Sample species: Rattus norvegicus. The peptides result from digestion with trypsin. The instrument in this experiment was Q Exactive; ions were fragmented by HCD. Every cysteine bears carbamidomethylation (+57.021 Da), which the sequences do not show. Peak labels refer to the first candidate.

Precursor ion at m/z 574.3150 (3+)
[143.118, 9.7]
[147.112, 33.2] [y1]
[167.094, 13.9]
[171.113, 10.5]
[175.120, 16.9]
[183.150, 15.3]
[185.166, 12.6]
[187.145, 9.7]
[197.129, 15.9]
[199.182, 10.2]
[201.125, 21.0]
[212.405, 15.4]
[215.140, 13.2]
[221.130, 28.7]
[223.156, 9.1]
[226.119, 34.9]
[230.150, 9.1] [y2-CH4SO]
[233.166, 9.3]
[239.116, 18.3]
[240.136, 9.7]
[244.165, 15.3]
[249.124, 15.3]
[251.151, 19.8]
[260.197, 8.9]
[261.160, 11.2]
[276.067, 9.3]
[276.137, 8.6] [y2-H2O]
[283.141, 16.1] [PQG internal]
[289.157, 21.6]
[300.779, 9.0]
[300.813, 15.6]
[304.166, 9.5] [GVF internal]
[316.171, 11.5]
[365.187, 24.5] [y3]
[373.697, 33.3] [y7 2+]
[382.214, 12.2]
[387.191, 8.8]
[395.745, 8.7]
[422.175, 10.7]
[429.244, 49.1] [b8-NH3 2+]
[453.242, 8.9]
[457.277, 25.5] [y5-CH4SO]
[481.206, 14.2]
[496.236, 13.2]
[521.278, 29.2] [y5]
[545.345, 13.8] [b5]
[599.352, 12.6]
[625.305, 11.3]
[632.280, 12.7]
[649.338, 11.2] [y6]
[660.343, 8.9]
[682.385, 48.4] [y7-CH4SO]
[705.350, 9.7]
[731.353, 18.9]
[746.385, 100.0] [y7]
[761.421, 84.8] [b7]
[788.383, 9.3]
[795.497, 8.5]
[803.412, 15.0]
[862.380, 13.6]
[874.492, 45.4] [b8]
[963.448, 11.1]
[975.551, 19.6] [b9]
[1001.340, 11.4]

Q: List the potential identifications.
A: KGVFLTDITPQGVAM[+15.9949]K - secure, 99%

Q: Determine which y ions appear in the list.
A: y1, y3, y5, y6 and y7.

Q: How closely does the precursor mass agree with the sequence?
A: Taking 574.3149 as the calculated m/z, the error equals +0.1 ppm.